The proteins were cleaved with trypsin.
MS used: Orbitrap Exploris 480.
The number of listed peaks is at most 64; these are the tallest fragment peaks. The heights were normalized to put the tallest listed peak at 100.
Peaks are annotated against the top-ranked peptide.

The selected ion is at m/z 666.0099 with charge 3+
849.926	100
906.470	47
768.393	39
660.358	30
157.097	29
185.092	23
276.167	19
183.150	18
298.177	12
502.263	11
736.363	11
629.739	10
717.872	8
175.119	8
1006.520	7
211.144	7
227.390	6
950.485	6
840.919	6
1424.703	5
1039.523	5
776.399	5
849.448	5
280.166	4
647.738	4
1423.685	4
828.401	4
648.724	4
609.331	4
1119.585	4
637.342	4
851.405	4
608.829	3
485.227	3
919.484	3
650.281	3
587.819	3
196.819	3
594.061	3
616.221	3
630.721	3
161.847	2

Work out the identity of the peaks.
175.119 y1; 276.167 y2; 502.263 y4; 736.363 y6; 849.448 y7; 660.358 y11++; 717.872 y12++; 768.393 y13++; 849.926 y14++; 906.470 y15++; 185.092 b2; 298.177 b3; 840.919 y14-H2O++; 280.166 b3-H2O; 157.097 a2; 183.150 internal PI-CO; 211.144 internal PI

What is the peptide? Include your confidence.
SPIYTDNRVTLAYPETR - very strong, 99%

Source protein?
Orotate phosphoribosyltransferase (pyrE, Q04LJ2), residues 33 to 49.

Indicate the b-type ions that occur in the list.
b2 and b3.

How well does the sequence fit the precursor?
The calculated m/z comes out at 666.0093, for an error of +0.9 ppm.

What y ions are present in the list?
y1, y2, y4, y6, y7, y11, y12, y13, y14 and y15.